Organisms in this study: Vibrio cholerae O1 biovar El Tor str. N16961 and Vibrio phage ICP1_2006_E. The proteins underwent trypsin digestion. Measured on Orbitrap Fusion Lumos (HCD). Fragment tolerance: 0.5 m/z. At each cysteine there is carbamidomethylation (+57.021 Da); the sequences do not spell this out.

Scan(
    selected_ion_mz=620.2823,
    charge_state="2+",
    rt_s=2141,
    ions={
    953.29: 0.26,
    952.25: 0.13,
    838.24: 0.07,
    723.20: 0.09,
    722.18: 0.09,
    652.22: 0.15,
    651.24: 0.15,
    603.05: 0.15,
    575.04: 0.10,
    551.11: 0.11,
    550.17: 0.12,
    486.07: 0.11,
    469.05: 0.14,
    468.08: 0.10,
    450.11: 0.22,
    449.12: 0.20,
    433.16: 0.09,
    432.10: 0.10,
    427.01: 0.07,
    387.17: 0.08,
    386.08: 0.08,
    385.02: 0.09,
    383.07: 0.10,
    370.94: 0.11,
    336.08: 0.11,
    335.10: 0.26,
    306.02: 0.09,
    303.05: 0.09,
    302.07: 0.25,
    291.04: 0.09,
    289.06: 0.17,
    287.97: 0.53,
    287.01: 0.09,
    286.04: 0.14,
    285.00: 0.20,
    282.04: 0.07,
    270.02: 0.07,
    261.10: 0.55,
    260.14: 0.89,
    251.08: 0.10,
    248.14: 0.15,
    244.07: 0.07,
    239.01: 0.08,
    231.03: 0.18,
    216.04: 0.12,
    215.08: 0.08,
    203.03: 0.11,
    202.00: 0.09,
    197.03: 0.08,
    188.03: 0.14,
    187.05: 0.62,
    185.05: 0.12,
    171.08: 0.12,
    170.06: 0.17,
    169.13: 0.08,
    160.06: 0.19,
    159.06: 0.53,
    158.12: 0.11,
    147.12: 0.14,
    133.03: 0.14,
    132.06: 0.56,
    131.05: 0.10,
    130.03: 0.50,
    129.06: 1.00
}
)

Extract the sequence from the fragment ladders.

Precursor m/z = 620.2823, charge = 2+, neutral mass = 1238.550 Da.

In the y series, reading runs from the C-terminus and begins at water plus a proton (19.018):
y1 147.12: +128.10 = K/Q
y2 248.14: +101.02 = T
y3 335.10: +86.96 = S
y4 449.12: +114.02 = N
y5 550.17: +101.05 = T
y6 651.24: +101.07 = T
y7 722.18: +70.94 = A
y9 952.25: +230.07 = a gap (could be D + D, or E + T, or M + V, in either order)
From the last y ion to the whole peptide (MH+): 287.31 = a gap (could be M + R, or T + W, in either order)

Result: [287.31][230.07]ATTNST(K/Q), incomplete where a mass is shown.

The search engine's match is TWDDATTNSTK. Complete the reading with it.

- TW: calculated 287.127, observed 287.31
- DD: calculated 230.054, observed 230.07
Peptide mass: 1238.542 Da (calculated).

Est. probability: 98%
Annotated peaks: y1-H2O = 129.06, y1 = 147.12, imm W = 159.06, y2-NH3 = 231.03, y2 = 248.14, a2 = 260.14, b2-H2O = 270.02, b2 = 287.97, y3 = 335.10, b3-H2O = 385.02, y4-NH3 = 432.10, y4 = 449.12, y5 = 550.17, y6 = 651.24, y7 = 722.18, y9 = 952.25